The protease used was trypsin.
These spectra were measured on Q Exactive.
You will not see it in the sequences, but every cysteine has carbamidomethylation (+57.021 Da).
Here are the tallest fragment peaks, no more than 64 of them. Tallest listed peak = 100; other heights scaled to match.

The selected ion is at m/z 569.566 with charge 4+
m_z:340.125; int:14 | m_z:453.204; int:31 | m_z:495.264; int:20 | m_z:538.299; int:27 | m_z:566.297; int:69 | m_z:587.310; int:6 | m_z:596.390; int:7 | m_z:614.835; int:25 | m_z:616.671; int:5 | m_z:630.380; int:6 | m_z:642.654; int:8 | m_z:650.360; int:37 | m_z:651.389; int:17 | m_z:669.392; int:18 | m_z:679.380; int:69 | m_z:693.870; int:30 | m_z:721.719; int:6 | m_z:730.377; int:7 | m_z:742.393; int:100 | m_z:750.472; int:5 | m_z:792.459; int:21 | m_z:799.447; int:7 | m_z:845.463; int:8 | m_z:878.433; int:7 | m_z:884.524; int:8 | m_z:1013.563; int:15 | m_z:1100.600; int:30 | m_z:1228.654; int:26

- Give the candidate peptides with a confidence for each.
  LLDSHLIPSAGASESKVFYLK
P(correct): 99%

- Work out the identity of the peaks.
  340.13: internal DSH, 495.26: y14^3+, 538.30: a5, 566.30: b5, 614.84: y11^2+, 650.36: y12^2+, 669.39: y5, 679.38: b6, 693.87: y13^2+, 742.39: y14^2+, 792.46: b7, 884.52: y7, 1013.56: y8, 1100.60: y9, 1228.65: y11

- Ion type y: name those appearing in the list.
  y5, y7, y8, y9, y11, y12, y13 and y14.

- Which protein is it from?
  14-3-3-like protein G-BOX factor 14 lambda (GRF6, P48349), residues 109 to 129; number of other genes with the same peptide: 1.